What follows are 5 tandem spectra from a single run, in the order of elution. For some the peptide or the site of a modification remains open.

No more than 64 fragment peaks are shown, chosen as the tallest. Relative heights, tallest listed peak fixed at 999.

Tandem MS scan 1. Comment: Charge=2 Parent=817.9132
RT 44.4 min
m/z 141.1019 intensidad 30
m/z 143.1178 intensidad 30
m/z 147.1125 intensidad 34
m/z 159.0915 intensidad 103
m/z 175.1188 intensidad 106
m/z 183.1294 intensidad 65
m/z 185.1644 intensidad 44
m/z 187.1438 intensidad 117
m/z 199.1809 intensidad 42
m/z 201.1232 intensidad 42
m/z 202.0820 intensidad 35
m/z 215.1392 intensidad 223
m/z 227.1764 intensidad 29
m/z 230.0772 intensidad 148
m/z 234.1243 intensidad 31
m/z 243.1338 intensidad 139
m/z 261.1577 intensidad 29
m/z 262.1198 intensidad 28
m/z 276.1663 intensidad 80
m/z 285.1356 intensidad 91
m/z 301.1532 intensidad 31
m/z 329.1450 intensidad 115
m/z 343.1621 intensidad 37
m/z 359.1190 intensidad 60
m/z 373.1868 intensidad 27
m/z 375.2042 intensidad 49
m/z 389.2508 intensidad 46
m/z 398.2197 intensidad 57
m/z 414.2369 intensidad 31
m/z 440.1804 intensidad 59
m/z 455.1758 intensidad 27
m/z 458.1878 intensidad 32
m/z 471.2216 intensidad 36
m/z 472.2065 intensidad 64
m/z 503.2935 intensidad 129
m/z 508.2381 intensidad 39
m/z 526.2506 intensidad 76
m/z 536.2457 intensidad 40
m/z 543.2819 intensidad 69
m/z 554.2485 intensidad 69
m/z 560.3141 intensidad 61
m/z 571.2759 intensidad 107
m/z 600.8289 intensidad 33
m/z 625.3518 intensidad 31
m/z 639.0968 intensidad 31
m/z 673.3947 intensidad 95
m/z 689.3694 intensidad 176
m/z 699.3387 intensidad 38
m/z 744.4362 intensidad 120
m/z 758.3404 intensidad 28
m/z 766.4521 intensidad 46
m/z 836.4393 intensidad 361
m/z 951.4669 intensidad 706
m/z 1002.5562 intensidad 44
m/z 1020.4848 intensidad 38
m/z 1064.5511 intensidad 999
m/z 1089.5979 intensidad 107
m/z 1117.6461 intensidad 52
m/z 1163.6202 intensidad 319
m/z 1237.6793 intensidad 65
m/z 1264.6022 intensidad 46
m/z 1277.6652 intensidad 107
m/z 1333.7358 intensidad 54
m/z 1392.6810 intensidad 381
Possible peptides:
1. LEN[Deamidated]NVIDFWNITR (confident, 98%)
Formula: C74H111N19O23; Monoisotopic mass: 1633.8100 Da; Precursor neutral mass: 1633.812 Da
Fragment ions:
m/z 141.1019 intensidad 30 (none)
m/z 143.1178 intensidad 30 (none)
m/z 147.1125 intensidad 34 (none)
m/z 159.0915 intensidad 103 (Imm-W)
m/z 175.1188 intensidad 106 (y1)
m/z 183.1294 intensidad 65 (none)
m/z 185.1644 intensidad 44 (none)
m/z 187.1438 intensidad 117 (none)
m/z 199.1809 intensidad 42 (none)
m/z 201.1232 intensidad 42 (none)
m/z 202.0820 intensidad 35 (internal N[Deamidated]N-28)
m/z 215.1392 intensidad 223 (a2)
m/z 227.1764 intensidad 29 (none)
m/z 230.0772 intensidad 148 (internal N[Deamidated]N)
m/z 234.1243 intensidad 31 (none)
m/z 243.1338 intensidad 139 (b2)
m/z 261.1577 intensidad 29 (none)
m/z 262.1198 intensidad 28 (none)
m/z 276.1663 intensidad 80 (y2)
m/z 285.1356 intensidad 91 (none)
m/z 301.1532 intensidad 31 (none)
m/z 329.1450 intensidad 115 (internal N[Deamidated]NV)
m/z 343.1621 intensidad 37 (none)
m/z 359.1190 intensidad 60 (internal EN[Deamidated]N)
m/z 373.1868 intensidad 27 (none)
m/z 375.2042 intensidad 49 (none)
m/z 389.2508 intensidad 46 (y3)
m/z 398.2197 intensidad 57 (none)
m/z 414.2369 intensidad 31 (none)
m/z 440.1804 intensidad 59 (none)
m/z 455.1758 intensidad 27 (b4-17)
m/z 458.1878 intensidad 32 (internal EN[Deamidated]NV)
m/z 471.2216 intensidad 36 (none)
m/z 472.2065 intensidad 64 (b4)
m/z 503.2935 intensidad 129 (y4)
m/z 508.2381 intensidad 39 (none)
m/z 526.2506 intensidad 76 (none)
m/z 536.2457 intensidad 40 (none)
m/z 543.2819 intensidad 69 (none)
m/z 554.2485 intensidad 69 (b5-17)
m/z 560.3141 intensidad 61 (none)
m/z 571.2759 intensidad 107 (b5)
m/z 600.8289 intensidad 33 (none)
m/z 625.3518 intensidad 31 (none)
m/z 639.0968 intensidad 31 (none)
m/z 673.3947 intensidad 95 (none)
m/z 689.3694 intensidad 176 (y5)
m/z 699.3387 intensidad 38 (none)
m/z 744.4362 intensidad 120 (none)
m/z 758.3404 intensidad 28 (none)
m/z 766.4521 intensidad 46 (none)
m/z 836.4393 intensidad 361 (y6)
m/z 951.4669 intensidad 706 (y7)
m/z 1002.5562 intensidad 44 (none)
m/z 1020.4848 intensidad 38 (none)
m/z 1064.5511 intensidad 999 (y8)
m/z 1089.5979 intensidad 107 (none)
m/z 1117.6461 intensidad 52 (none)
m/z 1163.6202 intensidad 319 (y9)
m/z 1237.6793 intensidad 65 (none)
m/z 1264.6022 intensidad 46 (none)
m/z 1277.6652 intensidad 107 (y10)
m/z 1333.7358 intensidad 54 (none)
m/z 1392.6810 intensidad 381 (y11)

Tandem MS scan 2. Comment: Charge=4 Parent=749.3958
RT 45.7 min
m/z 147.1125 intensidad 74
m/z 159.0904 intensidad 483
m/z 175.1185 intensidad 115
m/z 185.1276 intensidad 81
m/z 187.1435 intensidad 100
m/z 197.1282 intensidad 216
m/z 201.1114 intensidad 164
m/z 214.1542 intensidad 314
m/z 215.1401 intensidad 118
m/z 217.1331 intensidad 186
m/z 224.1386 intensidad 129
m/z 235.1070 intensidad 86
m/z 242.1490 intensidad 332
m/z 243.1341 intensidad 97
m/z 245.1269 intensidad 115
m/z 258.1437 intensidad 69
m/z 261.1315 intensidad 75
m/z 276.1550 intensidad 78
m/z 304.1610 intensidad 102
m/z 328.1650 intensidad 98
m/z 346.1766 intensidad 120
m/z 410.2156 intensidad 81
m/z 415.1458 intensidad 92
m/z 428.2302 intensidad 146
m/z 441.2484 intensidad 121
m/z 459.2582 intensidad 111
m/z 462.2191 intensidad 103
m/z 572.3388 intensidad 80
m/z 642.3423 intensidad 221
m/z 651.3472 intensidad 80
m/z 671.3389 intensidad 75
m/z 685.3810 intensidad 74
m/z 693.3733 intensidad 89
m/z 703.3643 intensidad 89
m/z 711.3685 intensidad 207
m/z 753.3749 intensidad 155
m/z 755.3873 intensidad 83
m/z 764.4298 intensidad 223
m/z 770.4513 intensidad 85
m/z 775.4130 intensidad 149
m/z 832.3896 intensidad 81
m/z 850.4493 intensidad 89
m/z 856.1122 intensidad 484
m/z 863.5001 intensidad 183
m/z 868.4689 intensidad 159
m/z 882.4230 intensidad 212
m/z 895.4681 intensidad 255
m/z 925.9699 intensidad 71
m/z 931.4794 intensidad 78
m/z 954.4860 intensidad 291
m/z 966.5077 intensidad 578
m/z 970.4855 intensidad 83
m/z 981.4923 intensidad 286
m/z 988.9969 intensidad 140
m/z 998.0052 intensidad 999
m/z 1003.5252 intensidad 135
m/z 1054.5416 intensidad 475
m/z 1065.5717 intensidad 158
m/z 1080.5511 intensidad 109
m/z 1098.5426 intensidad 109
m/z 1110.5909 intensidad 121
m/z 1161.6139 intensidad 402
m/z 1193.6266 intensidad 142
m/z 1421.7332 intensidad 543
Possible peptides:
1. QLWPFTIISGTAEKPMIVVEYKGEEK via the M+1 peak (confident, 99%)
Formula: C139H217N31O40S; Monoisotopic mass: 2992.5620 Da; Protein match: Heat shock 70 kDa protein 2 (HSP70-2, P22954); Precursor neutral mass: 2993.554 Da (M+1 peak)
Fragment ions:
m/z 147.1125 intensidad 74 (y1)
m/z 159.0904 intensidad 483 (Imm-W)
m/z 175.1185 intensidad 115 (none)
m/z 185.1276 intensidad 81 (none)
m/z 187.1435 intensidad 100 (internal TI-28)
m/z 197.1282 intensidad 216 (internal TI-18)
m/z 201.1114 intensidad 164 (none)
m/z 214.1542 intensidad 314 (a2)
m/z 215.1401 intensidad 118 (internal TI)
m/z 217.1331 intensidad 186 (internal PF-28)
m/z 224.1386 intensidad 129 (b2-18)
m/z 235.1070 intensidad 86 (none)
m/z 242.1490 intensidad 332 (b2)
m/z 243.1341 intensidad 97 (none)
m/z 245.1269 intensidad 115 (internal PF)
m/z 258.1437 intensidad 69 (y2-18)
m/z 261.1315 intensidad 75 (none)
m/z 276.1550 intensidad 78 (y2)
m/z 304.1610 intensidad 102 (none)
m/z 328.1650 intensidad 98 (internal PFT-18)
m/z 346.1766 intensidad 120 (internal PFT)
m/z 410.2156 intensidad 81 (b3-18)
m/z 415.1458 intensidad 92 (none)
m/z 428.2302 intensidad 146 (b3)
m/z 441.2484 intensidad 121 (internal PMIV)
m/z 459.2582 intensidad 111 (internal PFTI)
m/z 462.2191 intensidad 103 (y4)
m/z 572.3388 intensidad 80 (internal PFTII)
m/z 642.3423 intensidad 221 (y23^4+)
m/z 651.3472 intensidad 80 (none)
m/z 671.3389 intensidad 75 (none)
m/z 685.3810 intensidad 74 (none)
m/z 693.3733 intensidad 89 (none)
m/z 703.3643 intensidad 89 (y19^3+)
m/z 711.3685 intensidad 207 (y12^2+)
m/z 753.3749 intensidad 155 (y6)
m/z 755.3873 intensidad 83 (b6-18)
m/z 764.4298 intensidad 223 (none)
m/z 770.4513 intensidad 85 (none)
m/z 775.4130 intensidad 149 (y13^2+)
m/z 832.3896 intensidad 81 (none)
m/z 850.4493 intensidad 89 (none)
m/z 856.1122 intensidad 484 (y23^3+)
m/z 863.5001 intensidad 183 (none)
m/z 868.4689 intensidad 159 (b7-18)
m/z 882.4230 intensidad 212 (y7)
m/z 895.4681 intensidad 255 (none)
m/z 925.9699 intensidad 71 (y16^2+)
m/z 931.4794 intensidad 78 (none)
m/z 954.4860 intensidad 291 (y17^2+)
m/z 966.5077 intensidad 578 (none)
m/z 970.4855 intensidad 83 (none)
m/z 981.4923 intensidad 286 (y8)
m/z 988.9969 intensidad 140 (y18-18^2+)
m/z 998.0052 intensidad 999 (y18^2+)
m/z 1003.5252 intensidad 135 (none)
m/z 1054.5416 intensidad 475 (y19^2+)
m/z 1065.5717 intensidad 158 (none)
m/z 1080.5511 intensidad 109 (y9)
m/z 1098.5426 intensidad 109 (none)
m/z 1110.5909 intensidad 121 (none)
m/z 1161.6139 intensidad 402 (y21^2+)
m/z 1193.6266 intensidad 142 (y10)
m/z 1421.7332 intensidad 543 (y12)

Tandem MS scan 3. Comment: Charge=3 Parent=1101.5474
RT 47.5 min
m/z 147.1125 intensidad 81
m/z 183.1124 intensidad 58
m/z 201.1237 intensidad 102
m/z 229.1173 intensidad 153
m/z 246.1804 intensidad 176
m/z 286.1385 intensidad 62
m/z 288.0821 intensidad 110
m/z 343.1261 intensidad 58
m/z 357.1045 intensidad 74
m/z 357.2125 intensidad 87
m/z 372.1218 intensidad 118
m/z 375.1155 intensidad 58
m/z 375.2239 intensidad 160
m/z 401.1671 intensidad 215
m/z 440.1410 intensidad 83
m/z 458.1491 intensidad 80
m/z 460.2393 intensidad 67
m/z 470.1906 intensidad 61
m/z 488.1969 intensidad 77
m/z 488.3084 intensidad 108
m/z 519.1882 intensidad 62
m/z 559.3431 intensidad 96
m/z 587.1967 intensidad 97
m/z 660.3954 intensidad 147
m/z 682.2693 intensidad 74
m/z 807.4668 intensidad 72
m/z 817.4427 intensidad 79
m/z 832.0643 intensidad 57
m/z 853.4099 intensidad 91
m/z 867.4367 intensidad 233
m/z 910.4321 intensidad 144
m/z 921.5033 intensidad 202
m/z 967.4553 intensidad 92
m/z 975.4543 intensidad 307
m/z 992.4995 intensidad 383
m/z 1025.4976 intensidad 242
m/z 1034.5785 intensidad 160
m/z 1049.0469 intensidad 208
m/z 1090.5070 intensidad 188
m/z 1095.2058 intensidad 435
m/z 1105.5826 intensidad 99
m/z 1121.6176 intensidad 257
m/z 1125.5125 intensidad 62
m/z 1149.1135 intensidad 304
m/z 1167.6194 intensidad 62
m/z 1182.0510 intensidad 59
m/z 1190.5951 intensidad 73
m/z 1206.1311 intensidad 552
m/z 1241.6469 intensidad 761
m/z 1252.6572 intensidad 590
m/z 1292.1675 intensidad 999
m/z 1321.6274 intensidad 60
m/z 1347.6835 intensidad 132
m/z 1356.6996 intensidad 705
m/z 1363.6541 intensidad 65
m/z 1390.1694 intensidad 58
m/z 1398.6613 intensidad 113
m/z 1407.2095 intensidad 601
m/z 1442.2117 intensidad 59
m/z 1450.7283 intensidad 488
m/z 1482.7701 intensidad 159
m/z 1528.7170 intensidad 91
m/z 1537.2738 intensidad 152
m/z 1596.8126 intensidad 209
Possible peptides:
1. IDGDSTETANSLLHIHNMVMSLNFTAIEVK via the M+2 peak (confident, 99%)
Formula: C142H230N38O48S2; Monoisotopic mass: 3299.6166 Da; Precursor neutral mass: 3301.620 Da (M+2 peak)
Fragment ions:
m/z 147.1125 intensidad 81 (y1)
m/z 183.1124 intensidad 58 (none)
m/z 201.1237 intensidad 102 (a2)
m/z 229.1173 intensidad 153 (b2)
m/z 246.1804 intensidad 176 (y2)
m/z 286.1385 intensidad 62 (b3)
m/z 288.0821 intensidad 110 (internal DGD)
m/z 343.1261 intensidad 58 (none)
m/z 357.1045 intensidad 74 (none)
m/z 357.2125 intensidad 87 (y3-18)
m/z 372.1218 intensidad 118 (none)
m/z 375.1155 intensidad 58 (internal DGDS)
m/z 375.2239 intensidad 160 (y3)
m/z 401.1671 intensidad 215 (b4)
m/z 440.1410 intensidad 83 (none)
m/z 458.1491 intensidad 80 (none)
m/z 460.2393 intensidad 67 (none)
m/z 470.1906 intensidad 61 (b5-18)
m/z 488.1969 intensidad 77 (b5)
m/z 488.3084 intensidad 108 (y4)
m/z 519.1882 intensidad 62 (none)
m/z 559.3431 intensidad 96 (y5)
m/z 587.1967 intensidad 97 (none)
m/z 660.3954 intensidad 147 (y6)
m/z 682.2693 intensidad 74 (none)
m/z 807.4668 intensidad 72 (y7)
m/z 817.4427 intensidad 79 (none)
m/z 832.0643 intensidad 57 (none)
m/z 853.4099 intensidad 91 (none)
m/z 867.4367 intensidad 233 (y15^2+)
m/z 910.4321 intensidad 144 (none)
m/z 921.5033 intensidad 202 (y8)
m/z 967.4553 intensidad 92 (none)
m/z 975.4543 intensidad 307 (b18^2+)
m/z 992.4995 intensidad 383 (y17^2+)
m/z 1025.4976 intensidad 242 (none)
m/z 1034.5785 intensidad 160 (y9)
m/z 1049.0469 intensidad 208 (y18^2+)
m/z 1090.5070 intensidad 188 (b20^2+)
m/z 1095.2058 intensidad 435 (precursor-17^3+)
m/z 1105.5826 intensidad 99 (y19^2+)
m/z 1121.6176 intensidad 257 (y10)
m/z 1125.5125 intensidad 62 (b21-17^2+)
m/z 1149.1135 intensidad 304 (y20^2+)
m/z 1167.6194 intensidad 62 (none)
m/z 1182.0510 intensidad 59 (b22-17^2+)
m/z 1190.5951 intensidad 73 (none)
m/z 1206.1311 intensidad 552 (y21^2+)
m/z 1241.6469 intensidad 761 (y22^2+)
m/z 1252.6572 intensidad 590 (y11)
m/z 1292.1675 intensidad 999 (y23^2+)
m/z 1321.6274 intensidad 60 (none)
m/z 1347.6835 intensidad 132 (y24-18^2+)
m/z 1356.6996 intensidad 705 (y24^2+)
m/z 1363.6541 intensidad 65 (none)
m/z 1390.1694 intensidad 58 (none)
m/z 1398.6613 intensidad 113 (b26-17^2+)
m/z 1407.2095 intensidad 601 (y25^2+)
m/z 1442.2117 intensidad 59 (y26-17^2+)
m/z 1450.7283 intensidad 488 (y26^2+)
m/z 1482.7701 intensidad 159 (y13)
m/z 1528.7170 intensidad 91 (none)
m/z 1537.2738 intensidad 152 (none)
m/z 1596.8126 intensidad 209 (y14)

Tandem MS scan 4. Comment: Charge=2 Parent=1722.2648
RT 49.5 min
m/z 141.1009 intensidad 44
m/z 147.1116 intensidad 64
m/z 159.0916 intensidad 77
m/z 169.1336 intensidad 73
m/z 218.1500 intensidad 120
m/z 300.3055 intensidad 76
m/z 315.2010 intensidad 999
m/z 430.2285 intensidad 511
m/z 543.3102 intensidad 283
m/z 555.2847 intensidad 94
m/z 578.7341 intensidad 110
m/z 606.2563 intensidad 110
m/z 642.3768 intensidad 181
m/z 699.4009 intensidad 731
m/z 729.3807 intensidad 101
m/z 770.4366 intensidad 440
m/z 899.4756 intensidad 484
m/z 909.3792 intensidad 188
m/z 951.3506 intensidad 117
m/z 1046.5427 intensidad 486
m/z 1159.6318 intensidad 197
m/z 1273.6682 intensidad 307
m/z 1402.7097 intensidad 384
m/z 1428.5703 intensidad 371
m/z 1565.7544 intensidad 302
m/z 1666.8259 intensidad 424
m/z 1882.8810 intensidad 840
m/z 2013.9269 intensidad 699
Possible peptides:
1. IMFSDWENGYNAMTDTYENLFEAGVIDPAK via the M+2 peak (possible, 60%)
2. IMFSDWEN[Deamidated]GYNAMTDTYENLFEAGVIDPAK via the M+1 peak (unlikely, 30%)
Precursor neutral mass: 3442.515 Da (M+2 peak)
Fragment ions (best match):
m/z 141.1009 intensidad 44 (none)
m/z 147.1116 intensidad 64 (y1)
m/z 159.0916 intensidad 77 (Imm-W)
m/z 169.1336 intensidad 73 (none)
m/z 218.1500 intensidad 120 (y2)
m/z 300.3055 intensidad 76 (none)
m/z 315.2010 intensidad 999 (y3)
m/z 430.2285 intensidad 511 (y4)
m/z 543.3102 intensidad 283 (y5)
m/z 555.2847 intensidad 94 (none)
m/z 578.7341 intensidad 110 (none)
m/z 606.2563 intensidad 110 (none)
m/z 642.3768 intensidad 181 (y6)
m/z 699.4009 intensidad 731 (y7)
m/z 729.3807 intensidad 101 (none)
m/z 770.4366 intensidad 440 (y8)
m/z 899.4756 intensidad 484 (y9)
m/z 909.3792 intensidad 188 (b7)
m/z 951.3506 intensidad 117 (none)
m/z 1046.5427 intensidad 486 (y10)
m/z 1159.6318 intensidad 197 (y11)
m/z 1273.6682 intensidad 307 (y12)
m/z 1402.7097 intensidad 384 (y13)
m/z 1428.5703 intensidad 371 (b12)
m/z 1565.7544 intensidad 302 (y14)
m/z 1666.8259 intensidad 424 (y15)
m/z 1882.8810 intensidad 840 (y17)
m/z 2013.9269 intensidad 699 (y18)

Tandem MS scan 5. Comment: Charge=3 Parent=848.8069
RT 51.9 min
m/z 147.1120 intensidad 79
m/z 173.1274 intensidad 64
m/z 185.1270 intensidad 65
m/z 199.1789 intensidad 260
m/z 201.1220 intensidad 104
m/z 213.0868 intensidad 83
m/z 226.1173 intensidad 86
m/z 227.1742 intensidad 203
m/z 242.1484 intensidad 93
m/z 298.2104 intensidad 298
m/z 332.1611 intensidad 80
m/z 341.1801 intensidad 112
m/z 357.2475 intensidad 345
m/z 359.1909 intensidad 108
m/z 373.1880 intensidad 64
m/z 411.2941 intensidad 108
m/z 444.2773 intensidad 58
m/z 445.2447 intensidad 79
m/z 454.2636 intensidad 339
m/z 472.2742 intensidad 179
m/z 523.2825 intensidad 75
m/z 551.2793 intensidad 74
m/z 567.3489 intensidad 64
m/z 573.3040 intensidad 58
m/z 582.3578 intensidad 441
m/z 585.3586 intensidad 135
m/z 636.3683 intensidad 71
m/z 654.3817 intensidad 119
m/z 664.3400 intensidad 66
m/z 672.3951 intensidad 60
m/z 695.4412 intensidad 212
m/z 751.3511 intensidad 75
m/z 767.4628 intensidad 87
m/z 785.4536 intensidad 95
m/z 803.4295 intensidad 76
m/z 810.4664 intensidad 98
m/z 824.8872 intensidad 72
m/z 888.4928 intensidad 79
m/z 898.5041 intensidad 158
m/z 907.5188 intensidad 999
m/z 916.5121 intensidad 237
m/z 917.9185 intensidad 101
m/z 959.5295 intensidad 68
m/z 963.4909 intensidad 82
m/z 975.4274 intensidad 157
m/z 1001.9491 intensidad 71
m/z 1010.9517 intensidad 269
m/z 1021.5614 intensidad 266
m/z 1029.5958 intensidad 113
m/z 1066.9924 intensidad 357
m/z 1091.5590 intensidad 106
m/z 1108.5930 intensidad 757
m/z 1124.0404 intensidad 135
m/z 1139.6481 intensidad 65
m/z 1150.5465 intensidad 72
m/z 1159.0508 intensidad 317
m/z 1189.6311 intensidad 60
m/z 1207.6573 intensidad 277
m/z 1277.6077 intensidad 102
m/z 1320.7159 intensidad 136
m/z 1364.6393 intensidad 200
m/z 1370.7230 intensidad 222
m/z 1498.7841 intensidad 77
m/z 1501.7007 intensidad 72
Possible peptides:
1. ISGTLLSLM[Oxidation]IQYVSNPDLPQPLK via the M+1 peak (probable, 90%)
Formula: C115H191N27O35S; Monoisotopic mass: 2542.3717 Da; Precursor neutral mass: 2543.399 Da (M+1 peak)
Fragment ions:
m/z 147.1120 intensidad 79 (y1)
m/z 173.1274 intensidad 64 (a2)
m/z 185.1270 intensidad 65 (none)
m/z 199.1789 intensidad 260 (internal LL-28)
m/z 201.1220 intensidad 104 (b2)
m/z 213.0868 intensidad 83 (internal PD)
m/z 226.1173 intensidad 86 (internal PQ)
m/z 227.1742 intensidad 203 (internal LL)
m/z 242.1484 intensidad 93 (internal IQ)
m/z 298.2104 intensidad 298 (none)
m/z 332.1611 intensidad 80 (none)
m/z 341.1801 intensidad 112 (b4-18)
m/z 357.2475 intensidad 345 (y3)
m/z 359.1909 intensidad 108 (b4)
m/z 373.1880 intensidad 64 (none)
m/z 411.2941 intensidad 108 (none)
m/z 444.2773 intensidad 58 (a5)
m/z 445.2447 intensidad 79 (none)
m/z 454.2636 intensidad 339 (y8^2+)
m/z 472.2742 intensidad 179 (b5)
m/z 523.2825 intensidad 75 (none)
m/z 551.2793 intensidad 74 (internal PDLPQ)
m/z 567.3489 intensidad 64 (b6-18)
m/z 573.3040 intensidad 58 (none)
m/z 582.3578 intensidad 441 (y5)
m/z 585.3586 intensidad 135 (b6)
m/z 636.3683 intensidad 71 (none)
m/z 654.3817 intensidad 119 (b7-18)
m/z 664.3400 intensidad 66 (none)
m/z 672.3951 intensidad 60 (b7)
m/z 695.4412 intensidad 212 (y6)
m/z 751.3511 intensidad 75 (none)
m/z 767.4628 intensidad 87 (b8-18)
m/z 785.4536 intensidad 95 (none)
m/z 803.4295 intensidad 76 (none)
m/z 810.4664 intensidad 98 (y7)
m/z 824.8872 intensidad 72 (none)
m/z 888.4928 intensidad 79 (none)
m/z 898.5041 intensidad 158 (none)
m/z 907.5188 intensidad 999 (y8)
m/z 916.5121 intensidad 237 (none)
m/z 917.9185 intensidad 101 (none)
m/z 959.5295 intensidad 68 (none)
m/z 963.4909 intensidad 82 (none)
m/z 975.4274 intensidad 157 (none)
m/z 1001.9491 intensidad 71 (none)
m/z 1010.9517 intensidad 269 (none)
m/z 1021.5614 intensidad 266 (y9)
m/z 1029.5958 intensidad 113 (none)
m/z 1066.9924 intensidad 357 (none)
m/z 1091.5590 intensidad 106 (y10-17)
m/z 1108.5930 intensidad 757 (y10)
m/z 1124.0404 intensidad 135 (none)
m/z 1139.6481 intensidad 65 (none)
m/z 1150.5465 intensidad 72 (none)
m/z 1159.0508 intensidad 317 (none)
m/z 1189.6311 intensidad 60 (none)
m/z 1207.6573 intensidad 277 (y11)
m/z 1277.6077 intensidad 102 (none)
m/z 1320.7159 intensidad 136 (none)
m/z 1364.6393 intensidad 200 (none)
m/z 1370.7230 intensidad 222 (y12)
m/z 1498.7841 intensidad 77 (y13)
m/z 1501.7007 intensidad 72 (none)

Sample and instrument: Sampled organism(s): Arabidopsis thaliana. Sample conditions: strain: PSB-D; material: cell suspension culture. The peptides result from digestion with trypsin. Analysis was carried out on Q Exactive.